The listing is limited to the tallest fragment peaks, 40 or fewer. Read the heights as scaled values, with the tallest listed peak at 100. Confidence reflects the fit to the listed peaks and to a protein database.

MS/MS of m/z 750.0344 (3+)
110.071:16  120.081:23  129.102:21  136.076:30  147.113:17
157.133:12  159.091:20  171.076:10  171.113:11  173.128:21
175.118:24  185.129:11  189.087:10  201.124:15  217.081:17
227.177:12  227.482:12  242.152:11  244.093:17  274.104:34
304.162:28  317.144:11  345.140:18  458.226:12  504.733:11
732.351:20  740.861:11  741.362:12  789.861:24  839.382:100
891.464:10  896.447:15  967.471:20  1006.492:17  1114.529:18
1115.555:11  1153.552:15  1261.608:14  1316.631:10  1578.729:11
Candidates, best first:
- TDGALLVN(deam)AMFFKPHWDER | confident, 98%
Molecular formula: C103H150N26O29S | Theoretical neutral mass: 2247.0783 Da | Precursor error: +1.4 ppm | Share of listed intensity explained: 64% | Neutral mass: 2247.081 Da
Assigned peaks: 175.118 [y1], 304.162 [y2], 839.382 [y6], 967.471 [y7], 1114.529 [y8], 1261.608 [y9], 732.351 [y11²⁺], 1578.729 [y12], 789.861 [y12²⁺], 217.081 [b2], 274.104 [b3], 345.140 [b4], 458.226 [b5], 189.087 [a2], 317.144 [a4], 157.133 [AL-CO internal], 185.129 [AL internal], 227.177 [LL internal], 244.093 [DGA internal], 110.071 [immonium H], 120.081 [immonium F], 159.091 [immonium W]

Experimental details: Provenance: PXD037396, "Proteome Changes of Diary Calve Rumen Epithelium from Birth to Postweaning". The sample was taken from Bos taurus. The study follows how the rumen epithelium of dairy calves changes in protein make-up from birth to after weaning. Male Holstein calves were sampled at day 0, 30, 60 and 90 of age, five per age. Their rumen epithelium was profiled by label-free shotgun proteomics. Experimental condition: strain: Holstein; material: rumen epithelium. Protease used: trypsin. The measurements used Q Exactive HF as the mass spectrometer and HCD for fragmentation.